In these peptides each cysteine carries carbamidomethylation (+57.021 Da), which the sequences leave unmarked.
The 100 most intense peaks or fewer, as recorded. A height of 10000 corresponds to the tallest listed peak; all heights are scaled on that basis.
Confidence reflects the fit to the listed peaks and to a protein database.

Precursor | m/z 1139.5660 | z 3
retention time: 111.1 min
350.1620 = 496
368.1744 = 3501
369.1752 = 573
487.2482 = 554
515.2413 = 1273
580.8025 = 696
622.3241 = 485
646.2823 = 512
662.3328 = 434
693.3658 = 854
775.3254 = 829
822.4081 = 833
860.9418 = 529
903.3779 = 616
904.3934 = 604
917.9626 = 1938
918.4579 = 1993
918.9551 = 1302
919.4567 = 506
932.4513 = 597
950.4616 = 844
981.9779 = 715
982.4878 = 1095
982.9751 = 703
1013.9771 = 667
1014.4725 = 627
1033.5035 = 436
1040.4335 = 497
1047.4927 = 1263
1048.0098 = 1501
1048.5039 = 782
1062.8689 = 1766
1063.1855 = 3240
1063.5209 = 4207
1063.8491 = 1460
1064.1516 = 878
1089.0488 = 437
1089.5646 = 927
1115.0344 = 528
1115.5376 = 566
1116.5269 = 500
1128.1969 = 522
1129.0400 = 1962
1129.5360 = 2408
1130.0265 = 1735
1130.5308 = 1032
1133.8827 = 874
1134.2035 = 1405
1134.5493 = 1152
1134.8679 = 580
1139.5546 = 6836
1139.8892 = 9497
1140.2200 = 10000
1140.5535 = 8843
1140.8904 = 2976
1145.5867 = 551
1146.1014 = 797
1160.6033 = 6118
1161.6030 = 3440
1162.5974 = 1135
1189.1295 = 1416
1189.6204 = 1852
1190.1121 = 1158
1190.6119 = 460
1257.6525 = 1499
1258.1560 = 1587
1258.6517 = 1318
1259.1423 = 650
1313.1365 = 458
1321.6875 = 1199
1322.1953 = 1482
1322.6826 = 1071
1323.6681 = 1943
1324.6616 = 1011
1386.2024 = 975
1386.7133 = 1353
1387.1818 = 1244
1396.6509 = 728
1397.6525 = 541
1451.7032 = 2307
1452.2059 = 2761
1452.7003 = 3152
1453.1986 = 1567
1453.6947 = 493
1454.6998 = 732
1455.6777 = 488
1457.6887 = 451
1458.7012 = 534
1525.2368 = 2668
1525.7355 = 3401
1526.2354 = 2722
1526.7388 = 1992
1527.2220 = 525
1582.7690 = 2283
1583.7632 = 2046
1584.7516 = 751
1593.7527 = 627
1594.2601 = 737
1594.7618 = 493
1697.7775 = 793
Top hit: MVHFMEQHSLRPIIDQMYPLQEAAAAFSR
Est. probability: 0.99
PTMs: none
Molecular formula: C152H234N42O42S3
Theoretical neutral mass: 3415.6628 Da
Precursor mass error: +3.9 ppm
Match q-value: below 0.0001
Protein: Oxidoreductase (BATR1942_07305, A0ABN3Z8R7)
Measured neutral mass: 3415.676 Da
Residues the ladder does not order: M1-V2, P12-I14, P19-L20, A24-R29
Peak annotations:
  622.3241 y6
  693.3658 y7
  822.4081 y8
  950.4616 y9
  1160.6033 y11
  580.8025 y11++
  1323.6681 y12
  662.3328 y12++
  1454.6998 y13
  1582.7690 y14
  1697.7775 y15
  1089.0488 y19++
  1145.5867 y20++
  1189.1295 y21++
  1257.6525 y22++
  1321.6875 y23++
  1386.2024 y24++
  1451.7032 y25++
  1525.2368 y26++
  1593.7527 y27++
  368.1744 b3
  515.2413 b4
  646.2823 b5
  775.3254 b6
  903.3779 b7
  1040.4335 b8
  1396.6509 b11
  917.9626 b15++
  981.9779 b16++
  1047.4927 b17++
  1129.0400 b18++
  932.4513 y9-H2O
  1313.1365 y23-NH3++
  350.1620 b3-H2O
  487.2482 a4
  1139.5546 parent+++
  369.1752 b3 iso1
  918.4579 b15++ iso1
  918.9551 b15++ iso2
  919.4567 b15++ iso3
  982.4878 b16++ iso1
  1129.5360 b18++ iso1
  1139.8892 parent+++ iso1
  1140.2200 parent+++ iso2
  1140.5535 parent+++ iso3
  1161.6030 y11 iso1
  1162.5974 y11 iso2
  1258.1560 y22++ iso1
  1258.6517 y22++ iso2
  1322.1953 y23++ iso1
  1324.6616 y12 iso1
  1386.7133 y24++ iso1
  1397.6525 b11 iso1
  1452.2059 y25++ iso1
  1452.7003 y25++ iso2
  1453.1986 y25++ iso3
  1525.7355 y26++ iso1
  1526.2354 y26++ iso2
  1526.7388 y26++ iso3
  1583.7632 y14 iso1
  1594.2601 y27++ iso1
  1594.7618 y27++ iso2

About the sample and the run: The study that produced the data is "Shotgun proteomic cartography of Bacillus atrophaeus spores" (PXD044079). organism=Bacillus atrophaeus ATCC 9372. Enzyme used for proteolysis: trypsin. Mass spectrometer used: Q Exactive HF.